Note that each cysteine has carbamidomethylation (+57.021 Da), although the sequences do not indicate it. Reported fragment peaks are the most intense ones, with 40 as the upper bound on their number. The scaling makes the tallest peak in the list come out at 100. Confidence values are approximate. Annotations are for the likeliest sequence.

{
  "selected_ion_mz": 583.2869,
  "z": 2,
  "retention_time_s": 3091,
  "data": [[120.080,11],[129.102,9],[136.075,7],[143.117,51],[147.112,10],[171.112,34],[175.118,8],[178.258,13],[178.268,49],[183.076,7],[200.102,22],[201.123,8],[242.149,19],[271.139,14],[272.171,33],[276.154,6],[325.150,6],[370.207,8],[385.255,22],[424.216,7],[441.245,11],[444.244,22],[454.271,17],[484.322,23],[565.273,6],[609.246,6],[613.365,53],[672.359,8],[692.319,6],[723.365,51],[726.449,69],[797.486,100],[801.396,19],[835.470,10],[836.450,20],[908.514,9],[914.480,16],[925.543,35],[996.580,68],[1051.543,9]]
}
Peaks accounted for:
120.080 → imm F
129.102 → y1-18
147.112 → y1
276.154 → y2
370.207 → b4
424.216 → b5-17
441.245 → b5
First choice: LANAAGFNMEK (high, 90%)
Mass error: -0.4 ppm; Explained intensity: 7%; Bonds covered: 4 of 10; Source protein: Purine nucleoside phosphorylase LACC1 (LACC1, A0A8I5N9U7); Neutral mass: 1164.559 Da
Further peaks fit a co-eluting peptide: AVAQALEVIPR [z=2] - b2 171.112, y1 175.118, b3 242.149, y2 272.171, y3 385.255, y4 484.322, y5 613.365, y6 726.449, y7 797.486, y8 925.543, y9 996.580

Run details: Putamen and entorhinal cortex patches lysed in RIPA; 5 µg protein short SDS-PAGE, in-gel trypsin digestion, peptide extraction; label-free LC-MS/MS on Orbitrap Fusion Lumos. Digestion enzyme: trypsin. Instrument: Orbitrap Fusion Lumos; fragmentation: HCD.